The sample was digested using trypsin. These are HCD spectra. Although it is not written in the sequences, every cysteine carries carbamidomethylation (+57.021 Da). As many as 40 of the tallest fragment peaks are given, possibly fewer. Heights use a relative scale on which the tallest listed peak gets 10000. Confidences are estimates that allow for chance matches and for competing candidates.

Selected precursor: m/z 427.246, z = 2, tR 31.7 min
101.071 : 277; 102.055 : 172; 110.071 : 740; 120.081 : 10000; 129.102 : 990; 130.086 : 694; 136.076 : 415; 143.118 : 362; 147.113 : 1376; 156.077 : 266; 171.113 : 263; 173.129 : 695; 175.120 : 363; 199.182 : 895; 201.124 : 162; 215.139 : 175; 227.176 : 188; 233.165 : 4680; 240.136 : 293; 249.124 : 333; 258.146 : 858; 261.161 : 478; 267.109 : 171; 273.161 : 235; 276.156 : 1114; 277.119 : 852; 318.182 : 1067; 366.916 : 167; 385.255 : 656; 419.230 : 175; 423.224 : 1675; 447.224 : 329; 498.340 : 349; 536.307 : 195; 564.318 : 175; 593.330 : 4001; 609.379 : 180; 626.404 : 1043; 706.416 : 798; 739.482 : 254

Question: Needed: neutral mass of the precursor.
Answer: Multiplying (m/z − 1.00728) by 2 gives a neutral mass of 852.477 Da.

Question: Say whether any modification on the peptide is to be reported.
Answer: No.

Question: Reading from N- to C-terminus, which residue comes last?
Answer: Lysine, symbol K.

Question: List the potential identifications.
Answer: FIGIFEK, probability 0.99

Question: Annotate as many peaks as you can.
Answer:
imm F 120.081
a2 233.165
y5 593.330
y3 423.224
y1 147.113
y2 276.156
b3 318.182
y1-H2O 129.102
y2-H2O 258.146
int(FE) 277.119
y6 706.416
y1-NH3 130.086
b2 261.161
int(IG-CO) 143.118
int(FE-CO) 249.124
int(GIFE) 447.224
int(IG) 171.113
y4 536.307
imm E 102.055

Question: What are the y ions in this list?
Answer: y1, y2, y3, y4, y5 and y6.